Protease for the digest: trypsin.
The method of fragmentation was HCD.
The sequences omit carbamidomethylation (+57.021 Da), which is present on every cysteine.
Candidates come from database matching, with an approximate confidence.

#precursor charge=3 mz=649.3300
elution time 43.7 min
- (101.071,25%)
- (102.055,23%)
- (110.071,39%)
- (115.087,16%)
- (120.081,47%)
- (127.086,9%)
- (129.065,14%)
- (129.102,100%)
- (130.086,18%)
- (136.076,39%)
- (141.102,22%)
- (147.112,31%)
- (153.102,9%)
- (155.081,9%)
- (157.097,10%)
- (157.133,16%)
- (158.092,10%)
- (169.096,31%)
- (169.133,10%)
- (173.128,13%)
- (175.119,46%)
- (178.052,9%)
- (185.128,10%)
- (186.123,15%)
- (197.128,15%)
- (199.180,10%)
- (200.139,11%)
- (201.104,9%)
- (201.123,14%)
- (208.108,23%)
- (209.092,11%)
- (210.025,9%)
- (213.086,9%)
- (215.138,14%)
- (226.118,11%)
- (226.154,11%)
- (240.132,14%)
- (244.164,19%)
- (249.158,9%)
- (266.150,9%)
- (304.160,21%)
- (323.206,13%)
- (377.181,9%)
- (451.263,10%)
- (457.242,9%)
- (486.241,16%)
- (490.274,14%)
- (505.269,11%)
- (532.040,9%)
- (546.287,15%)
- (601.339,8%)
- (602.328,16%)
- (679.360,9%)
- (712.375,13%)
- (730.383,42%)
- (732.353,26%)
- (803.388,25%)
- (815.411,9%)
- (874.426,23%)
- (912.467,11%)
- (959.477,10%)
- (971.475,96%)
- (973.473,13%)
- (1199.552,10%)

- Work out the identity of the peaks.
  - 175.119: y(1) +R
- 304.160: y(2) +E
- 546.287: y(4) +LE
- 732.353: y(6) +GE
- 803.388: y(7) +A
- 874.426: y(8) +A
- 971.475: y(9) +P
- 486.241: y(9)++
- 226.118: b(2) +QP
- 158.092: y(1)-NH3
- 208.108: b(2)-H2O
- 209.092: b(2)-NH3
- 377.181: b(4)-NH3
- 601.339: b(6)-H2O
- 602.328: b(6)-NH3
- 730.383: b(7)-NH3
- 101.071: a(1)
- 240.132: internal PAA
- 266.150: internal PAP
- 323.206: internal PPK
- 451.263: internal PPKQ
- 679.360: internal PPKQPM
- 102.055: immonium E

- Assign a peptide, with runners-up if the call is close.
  {"QPAPPKQPMPAAGELEER": "confident, 99%"}

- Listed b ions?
  b2.